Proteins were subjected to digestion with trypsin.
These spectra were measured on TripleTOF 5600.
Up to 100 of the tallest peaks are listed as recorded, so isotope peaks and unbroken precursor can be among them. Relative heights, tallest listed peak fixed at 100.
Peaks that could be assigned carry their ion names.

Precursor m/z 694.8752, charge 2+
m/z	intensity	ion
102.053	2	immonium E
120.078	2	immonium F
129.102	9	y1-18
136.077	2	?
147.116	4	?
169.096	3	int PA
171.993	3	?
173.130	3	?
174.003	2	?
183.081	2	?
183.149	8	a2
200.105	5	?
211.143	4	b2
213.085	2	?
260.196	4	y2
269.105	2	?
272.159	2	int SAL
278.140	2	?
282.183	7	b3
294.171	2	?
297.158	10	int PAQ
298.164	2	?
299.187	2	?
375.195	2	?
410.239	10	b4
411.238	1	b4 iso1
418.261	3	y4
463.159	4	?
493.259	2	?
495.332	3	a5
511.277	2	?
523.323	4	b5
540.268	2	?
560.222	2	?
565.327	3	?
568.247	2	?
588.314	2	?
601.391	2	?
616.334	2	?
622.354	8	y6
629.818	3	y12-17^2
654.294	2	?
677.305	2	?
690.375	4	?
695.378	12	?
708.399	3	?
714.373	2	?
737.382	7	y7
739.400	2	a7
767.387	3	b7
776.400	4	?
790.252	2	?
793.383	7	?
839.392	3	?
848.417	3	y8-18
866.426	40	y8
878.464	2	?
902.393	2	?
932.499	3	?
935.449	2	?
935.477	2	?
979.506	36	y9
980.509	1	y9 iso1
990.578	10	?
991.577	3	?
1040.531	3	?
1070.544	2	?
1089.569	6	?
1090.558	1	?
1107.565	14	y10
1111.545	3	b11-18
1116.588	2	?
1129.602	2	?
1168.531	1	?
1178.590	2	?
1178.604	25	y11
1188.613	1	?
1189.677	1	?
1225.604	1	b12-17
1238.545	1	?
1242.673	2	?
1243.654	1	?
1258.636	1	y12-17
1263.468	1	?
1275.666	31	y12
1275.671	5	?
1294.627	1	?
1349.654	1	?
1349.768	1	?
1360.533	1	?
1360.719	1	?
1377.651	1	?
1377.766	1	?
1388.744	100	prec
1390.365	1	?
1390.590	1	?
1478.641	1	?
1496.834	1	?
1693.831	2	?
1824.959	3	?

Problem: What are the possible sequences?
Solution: {"LPAQIEDGFSALK": "99%"}

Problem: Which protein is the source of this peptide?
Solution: Carboxylesterase 15 (E6C27_scaffold82G001000, A0A5A7V9G7), residues 130 to 142.

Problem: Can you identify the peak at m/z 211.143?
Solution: The signal at m/z 211.143 is annotated b2: the first 2 residues (LP), charge 1+.